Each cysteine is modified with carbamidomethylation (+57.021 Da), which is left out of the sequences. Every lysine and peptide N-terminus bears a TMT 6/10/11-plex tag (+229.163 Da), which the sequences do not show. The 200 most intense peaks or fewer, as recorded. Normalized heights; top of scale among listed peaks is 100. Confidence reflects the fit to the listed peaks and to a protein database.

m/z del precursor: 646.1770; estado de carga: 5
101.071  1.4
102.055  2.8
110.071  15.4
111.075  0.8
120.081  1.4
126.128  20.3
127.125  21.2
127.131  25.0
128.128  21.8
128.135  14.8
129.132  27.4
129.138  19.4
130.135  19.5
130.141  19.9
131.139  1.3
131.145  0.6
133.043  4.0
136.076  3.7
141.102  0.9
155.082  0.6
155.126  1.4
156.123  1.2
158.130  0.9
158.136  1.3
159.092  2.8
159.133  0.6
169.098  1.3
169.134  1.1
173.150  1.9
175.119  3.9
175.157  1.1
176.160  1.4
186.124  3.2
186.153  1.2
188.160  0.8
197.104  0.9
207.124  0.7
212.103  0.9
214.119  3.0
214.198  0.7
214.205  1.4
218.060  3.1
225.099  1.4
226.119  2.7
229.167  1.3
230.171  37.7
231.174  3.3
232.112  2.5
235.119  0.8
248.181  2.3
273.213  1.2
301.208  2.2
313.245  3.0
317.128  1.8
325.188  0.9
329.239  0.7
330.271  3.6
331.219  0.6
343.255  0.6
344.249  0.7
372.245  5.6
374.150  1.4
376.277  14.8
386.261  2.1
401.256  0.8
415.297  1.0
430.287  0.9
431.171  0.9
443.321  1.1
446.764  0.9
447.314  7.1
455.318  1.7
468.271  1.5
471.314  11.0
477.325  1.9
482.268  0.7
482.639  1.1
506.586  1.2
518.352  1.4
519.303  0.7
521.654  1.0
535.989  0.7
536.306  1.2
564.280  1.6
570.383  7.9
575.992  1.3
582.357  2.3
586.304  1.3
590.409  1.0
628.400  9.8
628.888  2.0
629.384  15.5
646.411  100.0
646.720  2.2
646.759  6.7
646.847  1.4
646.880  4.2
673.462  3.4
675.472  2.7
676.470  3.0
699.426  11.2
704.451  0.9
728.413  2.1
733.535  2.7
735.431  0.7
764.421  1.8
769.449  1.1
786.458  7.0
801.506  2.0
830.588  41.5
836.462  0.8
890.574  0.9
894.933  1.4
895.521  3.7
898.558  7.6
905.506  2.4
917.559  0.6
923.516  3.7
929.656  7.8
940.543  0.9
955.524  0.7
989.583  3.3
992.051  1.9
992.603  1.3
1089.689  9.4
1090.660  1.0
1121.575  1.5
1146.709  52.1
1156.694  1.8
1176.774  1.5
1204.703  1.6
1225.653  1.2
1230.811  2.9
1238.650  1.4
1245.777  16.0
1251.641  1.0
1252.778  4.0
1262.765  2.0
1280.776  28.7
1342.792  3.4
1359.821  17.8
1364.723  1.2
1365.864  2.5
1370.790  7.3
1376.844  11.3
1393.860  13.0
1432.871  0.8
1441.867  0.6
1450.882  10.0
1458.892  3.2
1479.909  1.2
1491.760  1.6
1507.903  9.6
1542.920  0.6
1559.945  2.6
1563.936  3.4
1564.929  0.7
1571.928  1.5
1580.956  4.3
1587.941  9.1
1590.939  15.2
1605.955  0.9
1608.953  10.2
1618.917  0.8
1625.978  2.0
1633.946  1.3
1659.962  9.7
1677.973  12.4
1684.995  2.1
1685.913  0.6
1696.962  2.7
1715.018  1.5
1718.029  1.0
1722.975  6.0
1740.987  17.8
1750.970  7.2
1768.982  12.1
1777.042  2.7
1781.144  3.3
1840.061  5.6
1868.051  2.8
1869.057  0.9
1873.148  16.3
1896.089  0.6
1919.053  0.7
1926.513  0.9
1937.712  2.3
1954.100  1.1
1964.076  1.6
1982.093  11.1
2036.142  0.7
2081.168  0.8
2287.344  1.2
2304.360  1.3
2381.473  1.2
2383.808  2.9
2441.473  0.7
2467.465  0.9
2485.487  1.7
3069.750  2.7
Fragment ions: 102.055 -> imm. E, 110.071 -> imm. H, 111.075 -> imm. H 13C, 126.128 -> tag reporter, 127.125 -> tag reporter, 127.131 -> tag reporter, 128.128 -> tag reporter, 128.135 -> tag reporter, 129.132 -> tag reporter, 129.138 -> tag reporter, 130.135 -> tag reporter, 130.141 -> tag reporter, 131.139 -> tag reporter, 131.145 -> tag reporter, 133.043 -> imm. C(cam), 186.124 -> internal VN-CO, 197.104 -> internal SH-CO, 214.119 -> internal VN, 218.060 -> internal GC, 225.099 -> internal SH, 230.171 -> cleaved tag, 231.174 -> cleaved tag 13C, 273.213 -> a1, 301.208 -> b1, 317.128 -> internal VGC, 344.249 -> a2, 372.245 -> b2, 374.150 -> internal CVN, 376.277 -> y1, 431.171 -> internal NVGC, 443.321 -> a3, 455.318 -> internal PK, 471.314 -> b3, 570.383 -> b4, 582.357 -> internal SHK, 699.426 -> b5, 733.535 -> y2, 786.458 -> b6, 830.588 -> y3, 895.521 -> a7, 905.506 -> b7-H2O, 923.516 -> b7, 929.656 -> y4, 1089.689 -> y5, 1146.709 -> y6, 1245.777 -> y7, 1252.778 -> a8, 1262.765 -> b8-H2O, 1280.776 -> b8, 1342.792 -> y8-NH3, 1359.821 -> y8, 1365.864 -> a9, 1376.844 -> b9-NH3, 1393.860 -> b9, 1432.871 -> b10-H2O, 1441.867 -> y9-NH3, 1450.882 -> b10, 1458.892 -> y9, 1479.909 -> a11, 1507.903 -> b11, 1580.956 -> a12, 1590.939 -> b12-H2O, 1608.953 -> b12, 1618.917 -> y10, 1740.987 -> a13, 1750.970 -> b13-H2O, 1768.982 -> b13, 1840.061 -> a14, 1868.051 -> b14, 1869.057 -> b14 13C, 1954.100 -> a15, 1964.076 -> b15-H2O, 1982.093 -> b15, 2081.168 -> b16, 2287.344 -> y15-NH3, 2304.360 -> y15
Candidate: AAVVESHKLGGTCVNVGCVPKK
Estimated probability: 0.99
Formula: C130[13C]16H248N34[15N]4O38S2 | Precursor mass error: -0.5 ppm | Bonds covered: 21 of 21 | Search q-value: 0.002 | Neutral mass: 3225.849 Da

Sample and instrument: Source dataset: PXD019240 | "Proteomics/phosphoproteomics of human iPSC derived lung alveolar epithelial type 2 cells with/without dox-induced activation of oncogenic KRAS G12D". The sample was prepared from Homo sapiens. The protease used was trypsin. What were the spectra measured on? Q Exactive HF-X. Fragment m/z values are singly charged equivalents where a charge could be assigned, and as recorded otherwise.